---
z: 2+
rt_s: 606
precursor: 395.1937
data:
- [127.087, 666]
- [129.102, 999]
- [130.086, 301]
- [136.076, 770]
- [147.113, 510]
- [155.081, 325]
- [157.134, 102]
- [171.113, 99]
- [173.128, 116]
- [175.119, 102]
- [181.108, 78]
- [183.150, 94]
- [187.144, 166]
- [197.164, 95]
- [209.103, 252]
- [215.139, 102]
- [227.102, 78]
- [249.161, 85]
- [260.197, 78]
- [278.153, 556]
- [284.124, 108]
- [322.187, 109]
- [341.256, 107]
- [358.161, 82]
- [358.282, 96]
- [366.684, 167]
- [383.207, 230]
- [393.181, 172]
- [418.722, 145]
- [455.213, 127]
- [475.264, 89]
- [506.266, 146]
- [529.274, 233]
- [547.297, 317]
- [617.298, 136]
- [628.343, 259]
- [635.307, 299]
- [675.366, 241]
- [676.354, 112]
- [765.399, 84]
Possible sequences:
  GPEIDMK, 0.99
Mods: none
Elemental formula: C33H56N8O12S
Monoisotopic mass: 788.3738 Da
Intensity explained: 52%
Bond coverage: 6 of 6
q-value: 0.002
Residues whose order the peaks leave open: none
Assignments: {"127.087": "a2+", "129.102": "y1-H2O+", "130.086": "y1-NH3+", "147.113": "y1+", "155.081": "b2+", "278.153": "y2+", "284.124": "b3+", "358.161": "int. EID", "366.684": "y6++", "393.181": "y3+", "455.213": "int. PEID", "506.266": "y4+", "617.298": "y5-H2O+", "635.307": "y5+"}
Another precursor seems to contribute: KVIQYLAHVASSHK/4 at m/z 395.98, with b3+ 341.256, y5+ 529.274, y6+ 628.343, y7+ 765.399

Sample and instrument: Experimental condition: strain: H9c2. The peptides come from proteins digested with trypsin. Fragmentation method: HCD.